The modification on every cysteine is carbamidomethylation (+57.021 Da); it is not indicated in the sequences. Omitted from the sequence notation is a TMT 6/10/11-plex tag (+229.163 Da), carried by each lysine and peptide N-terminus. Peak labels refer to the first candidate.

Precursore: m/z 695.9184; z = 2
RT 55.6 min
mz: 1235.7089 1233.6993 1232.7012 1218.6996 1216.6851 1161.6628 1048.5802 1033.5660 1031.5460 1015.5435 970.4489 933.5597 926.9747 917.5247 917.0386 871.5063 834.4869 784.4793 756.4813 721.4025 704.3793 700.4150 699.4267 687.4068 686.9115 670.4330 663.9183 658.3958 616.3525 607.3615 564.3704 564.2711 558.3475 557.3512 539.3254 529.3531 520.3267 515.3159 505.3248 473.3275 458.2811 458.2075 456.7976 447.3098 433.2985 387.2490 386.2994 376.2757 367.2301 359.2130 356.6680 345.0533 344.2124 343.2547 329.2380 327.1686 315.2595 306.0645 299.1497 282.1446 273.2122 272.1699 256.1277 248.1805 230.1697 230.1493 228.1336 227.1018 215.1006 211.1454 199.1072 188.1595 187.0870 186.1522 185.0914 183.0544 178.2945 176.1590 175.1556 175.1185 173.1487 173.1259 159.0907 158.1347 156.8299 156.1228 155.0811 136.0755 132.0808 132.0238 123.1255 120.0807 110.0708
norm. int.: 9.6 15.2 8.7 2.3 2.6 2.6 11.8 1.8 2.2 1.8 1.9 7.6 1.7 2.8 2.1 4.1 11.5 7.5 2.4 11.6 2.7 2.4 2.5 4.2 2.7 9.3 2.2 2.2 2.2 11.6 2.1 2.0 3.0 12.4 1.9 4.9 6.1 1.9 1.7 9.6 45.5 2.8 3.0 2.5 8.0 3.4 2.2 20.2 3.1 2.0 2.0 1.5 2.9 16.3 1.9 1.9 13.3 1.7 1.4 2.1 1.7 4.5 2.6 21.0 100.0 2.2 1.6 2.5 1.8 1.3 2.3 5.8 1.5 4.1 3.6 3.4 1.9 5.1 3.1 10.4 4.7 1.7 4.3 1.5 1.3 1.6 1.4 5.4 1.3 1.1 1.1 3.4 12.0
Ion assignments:
- intact tag, 230.17
- a1+, 315.26
- b1+, 343.25
- y1+, 376.28
- y2+, 433.30
- b2+, 458.28
- y3+, 520.33
- a3+, 529.35
- b3+, 557.35
- y4+, 607.36
- b4+, 670.43
- precursor-H2O++, 686.91
- precursor-NH3++, 687.41
- y5-NH3+, 704.38
- y5+, 721.40
- a5+, 756.48
- b5+, 784.48
- y6+, 834.49
- b6+, 871.51
- y7+, 933.56
- y8-NH3+, 1031.55
- y8+, 1048.58
Candidates, best first:
1) IDVLNSSGK, confident, 99%
Molecular formula: C55[13C]8H109N13[15N]2O19
Precursor mass error: -0.8 ppm
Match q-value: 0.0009
Order taken from the database: none

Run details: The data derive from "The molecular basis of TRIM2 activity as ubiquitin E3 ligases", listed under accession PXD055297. Organisms in this study: Homo sapiens and Mus musculus. Sample conditions: method: TMT isobaric labelling, high pH reversed-phase fractionation, nanoLC-MS/MS DDA; fraction: fraction 3. Digestion protease: trypsin. MS2 fragmentation method: HCD.